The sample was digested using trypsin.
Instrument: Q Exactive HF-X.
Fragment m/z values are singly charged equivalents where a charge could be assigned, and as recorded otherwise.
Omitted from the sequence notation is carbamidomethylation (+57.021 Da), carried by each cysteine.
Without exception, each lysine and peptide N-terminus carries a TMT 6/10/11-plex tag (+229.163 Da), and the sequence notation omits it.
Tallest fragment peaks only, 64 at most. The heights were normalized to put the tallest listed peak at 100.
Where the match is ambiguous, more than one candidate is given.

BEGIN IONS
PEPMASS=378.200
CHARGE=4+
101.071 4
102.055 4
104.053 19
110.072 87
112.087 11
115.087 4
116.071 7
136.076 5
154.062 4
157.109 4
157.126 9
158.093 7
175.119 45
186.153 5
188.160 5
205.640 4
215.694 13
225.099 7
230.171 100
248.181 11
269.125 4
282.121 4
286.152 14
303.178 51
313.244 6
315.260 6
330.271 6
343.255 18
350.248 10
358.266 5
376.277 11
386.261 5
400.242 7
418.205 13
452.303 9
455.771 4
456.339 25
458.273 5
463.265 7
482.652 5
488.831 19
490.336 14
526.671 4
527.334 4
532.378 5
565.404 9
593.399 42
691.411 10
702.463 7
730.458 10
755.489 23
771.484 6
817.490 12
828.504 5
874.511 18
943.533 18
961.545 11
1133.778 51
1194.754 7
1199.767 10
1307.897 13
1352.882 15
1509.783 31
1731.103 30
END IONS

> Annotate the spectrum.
{"y1 +R": 175.119, "y2 +Q": 303.178, "y3 +D": 418.205, "b1 +I": 343.255, "b2 +I": 456.339, "b3 +H": 593.399, "b4 +H": 730.458, "b5 +S": 817.490, "b6 +G": 874.511, "b7 +S": 961.545, "y1-H2O": 157.109, "y1-NH3": 158.093, "y2-NH3": 286.152, "b5-H2O²⁺": 400.242, "b7-H2O": 943.533, "a1": 315.260, "a3": 565.404, "a4": 702.463, "parent": 1509.783, "internal HS": 225.099, "internal HSG": 282.121, "imm(Q)": 101.071, "imm(M)": 104.053, "imm(H)": 110.072, "imm(R-NH3)": 112.087, "tag ion": 230.171}

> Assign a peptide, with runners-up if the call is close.
IIHHSGSMDQR
Confidence: 0.99

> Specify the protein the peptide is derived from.
1-phosphatidylinositol 4,5-bisphosphate phosphodiesterase delta-1 (PLCD1, P51178), residues 128 to 138.

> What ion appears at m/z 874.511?
Assignment for m/z 874.511: b6, i.e. the first 6 residues (IIHHSG), charge 1+.

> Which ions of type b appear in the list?
b1, b2, b3, b4, b5, b6 and b7.